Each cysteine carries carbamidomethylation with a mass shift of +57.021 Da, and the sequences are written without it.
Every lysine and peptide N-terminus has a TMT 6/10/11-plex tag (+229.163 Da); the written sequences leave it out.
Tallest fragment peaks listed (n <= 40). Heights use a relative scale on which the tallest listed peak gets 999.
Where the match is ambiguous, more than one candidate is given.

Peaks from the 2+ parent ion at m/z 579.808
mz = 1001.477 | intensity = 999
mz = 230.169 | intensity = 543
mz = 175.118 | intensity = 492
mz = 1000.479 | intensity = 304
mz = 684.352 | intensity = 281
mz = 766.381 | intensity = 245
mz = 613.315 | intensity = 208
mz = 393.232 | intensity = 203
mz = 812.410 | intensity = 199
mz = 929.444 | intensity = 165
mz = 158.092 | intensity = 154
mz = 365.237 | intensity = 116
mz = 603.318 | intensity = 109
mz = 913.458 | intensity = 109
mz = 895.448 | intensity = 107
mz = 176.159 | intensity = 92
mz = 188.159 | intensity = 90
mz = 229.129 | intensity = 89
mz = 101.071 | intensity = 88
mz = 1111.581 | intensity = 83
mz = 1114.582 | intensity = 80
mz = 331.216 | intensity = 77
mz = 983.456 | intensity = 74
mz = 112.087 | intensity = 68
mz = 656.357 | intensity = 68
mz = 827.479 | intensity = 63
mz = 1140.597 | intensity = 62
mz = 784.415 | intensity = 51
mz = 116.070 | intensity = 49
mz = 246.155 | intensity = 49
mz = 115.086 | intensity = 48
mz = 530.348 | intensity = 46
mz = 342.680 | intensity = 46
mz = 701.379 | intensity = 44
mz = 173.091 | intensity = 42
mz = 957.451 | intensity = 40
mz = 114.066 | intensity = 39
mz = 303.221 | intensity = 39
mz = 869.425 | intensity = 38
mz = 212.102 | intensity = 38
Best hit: YYGAQTAR [almost certain]
Explained intensity: 56%
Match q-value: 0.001
From protein: fumarate hydratase (NEMVEDRAFT_v1g237597, A7SYK1)
Residues whose order the peaks leave open: none
Fragment matches:
- 175.118: y1
- 246.155: y2
- 603.318: y6
- 766.381: y7
- 393.232: b1
- 613.315: b3
- 684.352: b4
- 812.410: b5
- 913.458: b6
- 158.092: y1-17
- 229.129: y2-17
- 895.448: b6-18
- 365.237: a1
- 656.357: a4
- 784.415: a5
- 173.091: internal TA
- 101.071: Imm-Q
- 112.087: Imm-R-17
- 230.169: tag ion

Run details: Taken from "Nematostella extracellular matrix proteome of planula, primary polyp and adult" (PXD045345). The sample is from Nematostella vectensis. Proteins were proteolysed with trypsin. The instrument used was Q Exactive.